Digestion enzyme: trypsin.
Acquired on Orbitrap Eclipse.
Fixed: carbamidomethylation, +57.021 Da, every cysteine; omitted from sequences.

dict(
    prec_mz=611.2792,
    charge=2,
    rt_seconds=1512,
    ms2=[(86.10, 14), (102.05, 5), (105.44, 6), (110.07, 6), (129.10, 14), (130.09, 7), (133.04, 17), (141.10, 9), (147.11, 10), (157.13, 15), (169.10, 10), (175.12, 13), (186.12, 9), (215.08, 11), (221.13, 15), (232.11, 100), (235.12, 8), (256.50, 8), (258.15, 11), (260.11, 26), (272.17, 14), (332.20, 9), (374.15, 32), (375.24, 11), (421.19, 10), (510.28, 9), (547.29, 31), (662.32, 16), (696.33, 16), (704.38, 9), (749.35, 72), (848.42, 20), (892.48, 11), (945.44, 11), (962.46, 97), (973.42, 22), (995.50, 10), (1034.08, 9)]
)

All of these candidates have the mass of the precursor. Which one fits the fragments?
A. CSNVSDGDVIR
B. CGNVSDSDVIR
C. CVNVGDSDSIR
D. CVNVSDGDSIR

Candidate D. b and y ions with a match: 1 for A, 1 for B, 7 for C and 9 for D.

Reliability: near certain
Labelled peaks: [(175.12, "y1"), (375.24, "y3"), (547.29, "y5"), (662.32, "y6"), (749.35, "y7"), (848.42, "y8"), (962.46, "y9"), (260.11, "b2"), (374.15, "b3"), (945.44, "y9-NH3"), (133.04, "a1"), (232.11, "a2"), (86.10, "imm. L/I")]